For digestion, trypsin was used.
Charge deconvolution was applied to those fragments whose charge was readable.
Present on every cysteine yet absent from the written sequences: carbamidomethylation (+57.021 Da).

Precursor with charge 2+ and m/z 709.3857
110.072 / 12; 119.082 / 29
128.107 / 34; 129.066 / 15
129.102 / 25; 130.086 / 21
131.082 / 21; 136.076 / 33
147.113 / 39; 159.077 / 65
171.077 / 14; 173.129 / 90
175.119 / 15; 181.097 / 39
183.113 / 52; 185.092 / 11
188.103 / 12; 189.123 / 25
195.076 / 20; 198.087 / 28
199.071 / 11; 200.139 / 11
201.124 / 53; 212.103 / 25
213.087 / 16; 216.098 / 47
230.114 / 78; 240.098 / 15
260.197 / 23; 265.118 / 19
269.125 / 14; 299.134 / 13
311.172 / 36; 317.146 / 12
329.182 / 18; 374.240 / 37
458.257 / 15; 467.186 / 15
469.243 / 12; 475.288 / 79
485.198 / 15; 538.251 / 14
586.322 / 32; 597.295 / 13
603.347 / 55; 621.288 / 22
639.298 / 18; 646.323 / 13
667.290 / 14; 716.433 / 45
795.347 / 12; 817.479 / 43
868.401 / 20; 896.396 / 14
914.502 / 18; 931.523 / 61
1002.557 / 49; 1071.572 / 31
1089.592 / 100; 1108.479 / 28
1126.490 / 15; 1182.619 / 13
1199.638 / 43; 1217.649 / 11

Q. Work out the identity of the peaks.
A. y1 147.113, y2 260.197, y3 374.240, y4 475.288, y5 603.347, y6 716.433, y7 817.479, y8 931.523, y9 1002.557, y10 1089.592, y11 1217.649, b2 201.124, b3 329.182, y1-H2O 129.102, y1-NH3 130.086, y4-NH3 458.257, y5-NH3 586.322, y8-NH3 914.502, y10-H2O 1071.572, y11-H2O 1199.638, b2-H2O 183.113, b3-H2O 311.172, b5-H2O 469.243, a2 173.129, int SA-CO 131.082, int SA 159.077, int QS-CO 188.103, int QS-H2O 198.087, int TQ-H2O 212.103, int QS 216.098, int TQ 230.114, int TQS-H2O 299.134, int TQS 317.146

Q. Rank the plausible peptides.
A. VTQSANTLQTNLK [very high]

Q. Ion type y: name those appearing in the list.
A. y1, y2, y3, y4, y5, y6, y7, y8, y9, y10 and y11.

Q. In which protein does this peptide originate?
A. LOW QUALITY PROTEIN: rootletin-like (LOC118265867, A0A9R0CZM8, Spodoptera frugiperda), residues 1478 to 1490; number of other genes with the same peptide: 1.